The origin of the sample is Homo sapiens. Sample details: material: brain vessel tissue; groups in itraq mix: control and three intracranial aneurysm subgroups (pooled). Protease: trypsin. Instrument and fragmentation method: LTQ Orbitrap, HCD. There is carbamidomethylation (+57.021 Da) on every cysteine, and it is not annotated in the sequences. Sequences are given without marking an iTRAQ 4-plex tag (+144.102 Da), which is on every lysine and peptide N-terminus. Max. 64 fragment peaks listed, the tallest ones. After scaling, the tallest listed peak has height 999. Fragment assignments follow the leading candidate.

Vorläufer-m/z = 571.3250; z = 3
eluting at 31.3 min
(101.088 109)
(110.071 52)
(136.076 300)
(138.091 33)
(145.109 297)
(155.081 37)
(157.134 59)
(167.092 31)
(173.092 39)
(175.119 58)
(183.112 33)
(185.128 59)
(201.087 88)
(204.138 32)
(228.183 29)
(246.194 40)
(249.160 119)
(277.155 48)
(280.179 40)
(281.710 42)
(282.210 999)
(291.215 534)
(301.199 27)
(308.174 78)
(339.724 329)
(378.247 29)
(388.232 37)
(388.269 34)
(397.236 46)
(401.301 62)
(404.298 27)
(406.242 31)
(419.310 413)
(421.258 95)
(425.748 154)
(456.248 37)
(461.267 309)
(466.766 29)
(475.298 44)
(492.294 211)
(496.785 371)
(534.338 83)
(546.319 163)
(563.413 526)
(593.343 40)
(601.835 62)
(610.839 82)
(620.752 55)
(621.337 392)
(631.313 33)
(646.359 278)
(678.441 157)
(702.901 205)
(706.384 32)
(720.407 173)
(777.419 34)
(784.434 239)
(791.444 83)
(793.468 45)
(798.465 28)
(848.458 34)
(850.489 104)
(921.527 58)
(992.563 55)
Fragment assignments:
y1 +K	291.215
y2 +K	563.413
y2(2+)	282.210
y3 +D	678.441
y3(2+)	339.724
y4 +D	793.468
y4(2+)	397.236
y5 +G	850.489
y5(2+)	425.748
y6 +A	921.527
y6(2+)	461.267
y7 +A	992.563
y7(2+)	496.785
y8(2+) +V	546.319
y9(2+) +E	610.839
y10(2+) +A	646.359
y11(2+) +L	702.901
b1 +Y	308.174
b2 +L	421.258
b3 +A	492.294
b4 +E	621.337
b5 +V	720.407
b6 +A	791.444
y4-H2O(2+)	388.232
y9-H2O(2+)	601.835
a1	280.179
a4	593.343
int(LA-CO)	157.134
int(AE-CO)	173.092
int(LA)	185.128
int(AE)	201.087
imm. Y	136.076
tag ion	145.109
Call: YLAEVAAGDDKK (confidence 99%)
Calculated monoisotopic mass: 1710.9518 Da | Share of listed intensity explained: 77% | Cleavages seen: 11 of 11 | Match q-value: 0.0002 | Protein: 14-3-3 protein zeta/delta (YWHAZ, P63104) | Position in protein: 128-139 | Organism: Homo sapiens | Observed mass: 1710.953 Da